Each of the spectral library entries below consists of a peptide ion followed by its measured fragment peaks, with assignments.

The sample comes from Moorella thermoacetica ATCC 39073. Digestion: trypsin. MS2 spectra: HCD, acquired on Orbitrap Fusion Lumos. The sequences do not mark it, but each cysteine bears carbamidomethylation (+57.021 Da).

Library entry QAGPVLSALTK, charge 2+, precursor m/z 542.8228
120.081 46
127.087 6
129.103 15 y1-18
130.086 7 y1-17
136.076 52
147.113 13 y1
154.098 8
155.082 26
157.134 4
158.093 4
169.134 12
172.108 14 a2
173.092 18
175.119 13
178.251 8
182.093 10 b2-18
183.077 19 b2-17
185.129 4
197.128 5
200.103 10 b2
201.087 24
226.155 9
230.150 4 y2-18
248.161 19 y2
249.160 10
254.150 8 int(GPV)
262.117 4
277.155 4
283.144 23
302.151 4
309.160 5
311.139 14
326.172 4
330.144 9
337.151 7 b4-17
348.155 16
361.244 7 y3
390.210 38
397.207 4
408.225 24
414.763 11 y8^2+
432.280 7 y4
436.218 9 b5-17
444.220 5
461.247 100
465.213 8
493.209 9
502.263 5
519.315 31 y5
524.813 4
533.818 45 precursor-18^2+
574.331 83
632.399 44 y6
661.351 5
706.388 10 b8-18
731.469 15 y7
737.395 57
774.438 6
803.398 5
819.472 8 b9-18
828.520 13 y8
884.465 28
885.548 29 y9
956.581 7 y10
Conf.: 99%

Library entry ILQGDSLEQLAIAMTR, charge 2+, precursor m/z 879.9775
120.081 5
129.103 8
136.076 8
175.119 12 y1
178.237 4
178.257 5
186.087 5 int(QG)
199.181 36 a2
227.176 15 b2
242.150 12 int(LQ)
247.108 5
259.141 4 y2-17
264.134 4
276.166 9 y2
283.103 5
284.088 7
301.115 13 int(QGD)
327.169 4
342.130 6
343.126 4
353.110 5
355.236 7 b3
370.138 4
371.121 9
407.208 15 y3
414.198 5 int(LQGD)
438.199 8
456.209 5
466.194 12
478.245 50 y4
484.203 6
501.231 4
591.329 28 y5
607.289 4
613.246 5
662.367 50 y6
665.351 4 y12-18^2+
704.340 12
743.362 4
748.879 5
757.886 28 y14-18^2+
775.451 36 y7
801.393 13
802.396 15
854.388 4
871.419 6
885.478 7
886.478 12 y8-17
903.509 51 y8
956.513 5
957.512 6
1014.539 6 y9-18
1018.481 5
1032.552 72 y9
1133.522 5
1145.636 30 y10
1232.668 53 y11
1347.696 22 y12
1386.713 6 y13-18
1404.716 100 y13
1514.781 4
1515.747 16 y14-17
1532.774 28 y14
1533.756 4
Conf.: 99%